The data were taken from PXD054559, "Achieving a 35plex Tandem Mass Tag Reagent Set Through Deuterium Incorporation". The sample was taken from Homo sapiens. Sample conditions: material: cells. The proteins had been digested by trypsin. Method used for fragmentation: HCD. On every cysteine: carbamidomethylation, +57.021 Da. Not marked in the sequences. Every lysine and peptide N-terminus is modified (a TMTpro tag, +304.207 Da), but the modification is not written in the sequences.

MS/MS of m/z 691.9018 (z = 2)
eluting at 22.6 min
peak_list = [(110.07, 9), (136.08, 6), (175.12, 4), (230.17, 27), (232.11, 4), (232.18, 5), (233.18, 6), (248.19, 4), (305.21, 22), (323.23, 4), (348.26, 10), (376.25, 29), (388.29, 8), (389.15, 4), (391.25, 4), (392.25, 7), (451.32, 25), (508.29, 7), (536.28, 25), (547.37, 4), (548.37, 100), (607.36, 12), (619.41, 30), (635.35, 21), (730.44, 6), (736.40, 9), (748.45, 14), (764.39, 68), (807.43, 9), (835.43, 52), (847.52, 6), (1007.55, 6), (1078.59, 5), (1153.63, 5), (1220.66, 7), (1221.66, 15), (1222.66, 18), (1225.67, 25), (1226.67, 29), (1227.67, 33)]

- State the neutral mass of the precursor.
  Subtract 1.00728 from the m/z and multiply the result by 2: 1381.789 Da.

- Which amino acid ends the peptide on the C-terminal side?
  Lysine [K].

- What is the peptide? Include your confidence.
  ACVEAPK
Conf.: 0.99

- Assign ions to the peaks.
  305.21: tag ion
348.26: a1
376.25: b1
389.15: int CVE
451.32: y1
508.29: a2
536.28: b2
548.37: y2
607.36: a3
619.41: y3
635.35: b3
730.44: y4-H2O
736.40: a4
748.45: y4
764.39: b4
807.43: a5
835.43: b5
847.52: y5
1007.55: y6

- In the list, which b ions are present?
  b1, b2, b3, b4 and b5.